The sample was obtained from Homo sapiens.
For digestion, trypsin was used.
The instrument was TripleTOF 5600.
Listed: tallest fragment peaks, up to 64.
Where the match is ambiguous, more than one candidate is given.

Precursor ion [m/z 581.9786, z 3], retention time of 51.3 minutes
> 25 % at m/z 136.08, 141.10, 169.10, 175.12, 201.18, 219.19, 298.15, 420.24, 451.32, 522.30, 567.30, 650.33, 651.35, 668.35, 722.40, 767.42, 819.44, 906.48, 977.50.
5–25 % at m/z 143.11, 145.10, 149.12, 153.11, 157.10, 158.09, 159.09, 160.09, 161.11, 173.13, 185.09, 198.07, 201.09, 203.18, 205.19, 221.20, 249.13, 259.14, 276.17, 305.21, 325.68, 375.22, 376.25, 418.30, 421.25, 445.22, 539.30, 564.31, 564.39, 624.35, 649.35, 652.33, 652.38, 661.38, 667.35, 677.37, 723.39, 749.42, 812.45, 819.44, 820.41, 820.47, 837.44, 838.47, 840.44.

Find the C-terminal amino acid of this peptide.
The residue is arginine (R).

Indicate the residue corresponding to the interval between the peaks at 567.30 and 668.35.
The distance between the peaks is 101.05, which fits the residue mass of threonine (T), 101.05.

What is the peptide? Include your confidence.
(+304.21)-DFTVASPAEFVTR
Conf.: 99%

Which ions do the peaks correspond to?
158.09 is y1-NH3 | 169.10 is internal-PA | 175.12 is y1 | 185.09 is internal-SP | 201.09 is internal-AE | 259.14 is y2-NH3 | 276.17 is y2 | 305.21 is tag ion | 420.24 is b1 | 445.22 is y8-NH3++ | 522.30 is y4 | 539.30 is a2 | 567.30 is b2 | 650.33 is b3-H2O | 651.35 is y5 | 668.35 is b3 | 722.40 is y6 | 749.42 is b4-H2O | 767.42 is b4 | 819.44 is y7 | 838.47 is b5 | 906.48 is y8 | 977.50 is y9

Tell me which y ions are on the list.
y1, y2, y4, y5, y6, y7, y8 and y9.

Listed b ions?
b1, b2, b3, b4 and b5.